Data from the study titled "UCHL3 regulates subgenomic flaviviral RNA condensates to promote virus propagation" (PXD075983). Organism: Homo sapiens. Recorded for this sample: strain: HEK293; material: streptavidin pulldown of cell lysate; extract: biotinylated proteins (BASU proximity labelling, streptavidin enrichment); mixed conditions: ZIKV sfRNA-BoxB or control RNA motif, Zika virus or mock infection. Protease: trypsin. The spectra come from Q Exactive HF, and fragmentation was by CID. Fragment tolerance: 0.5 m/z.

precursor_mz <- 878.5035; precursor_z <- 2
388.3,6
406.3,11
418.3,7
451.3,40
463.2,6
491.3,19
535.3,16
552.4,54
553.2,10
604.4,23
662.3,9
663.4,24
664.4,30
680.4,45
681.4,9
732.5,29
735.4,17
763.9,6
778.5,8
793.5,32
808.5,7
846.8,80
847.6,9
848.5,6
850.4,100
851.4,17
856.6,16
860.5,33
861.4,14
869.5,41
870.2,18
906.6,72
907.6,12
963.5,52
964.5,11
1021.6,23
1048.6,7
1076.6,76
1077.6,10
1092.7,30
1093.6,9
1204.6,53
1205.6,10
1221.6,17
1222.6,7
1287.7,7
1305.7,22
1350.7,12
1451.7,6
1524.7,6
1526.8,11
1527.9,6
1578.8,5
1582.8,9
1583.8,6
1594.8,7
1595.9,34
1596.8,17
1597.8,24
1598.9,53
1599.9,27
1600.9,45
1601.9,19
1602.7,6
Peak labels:
* 451.3 = y1
* 552.4 = y2
* 680.4 = y3
* 793.5 = y4
* 906.6 = y5
* 1021.6 = y6
* 1092.7 = y7
* 1221.6 = y8
* 1350.7 = y9
* 406.3 = b1
* 535.3 = b2
* 664.4 = b3
* 735.4 = b4
* 850.4 = b5
* 963.5 = b6
* 1076.6 = b7
* 1204.6 = b8
* 1305.7 = b9
* 662.3 = y3-H2O
* 663.4 = y3-NH3
* 1287.7 = b9-H2O
* 1048.6 = a7
* 869.5 = precursor-H2O²⁺
* 553.2 = y2 isotope
* 681.4 = y3 isotope
* 851.4 = b5 isotope
* 907.6 = y5 isotope
* 964.5 = b6 isotope
* 1077.6 = b7 isotope
* 1093.6 = y7 isotope
* 1205.6 = b8 isotope
* 1222.6 = y8 isotope
First choice: [TMTpro]-TEEADLLQTK[TMTpro] 99%
Modifications: a TMTpro tag on the N-terminus and a TMTpro tag on K10
Calculated monoisotopic mass: 1754.9911 Da
Explained intensity: 61%
Cleavages seen: 9 of 9
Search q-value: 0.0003
Protein: Structural maintenance of chromosomes protein 2 (SMC2, O95347)
Protein positions: 723-732
Species: Homo sapiens
Neutral mass: 1754.992 Da
Residues the ladder does not order: none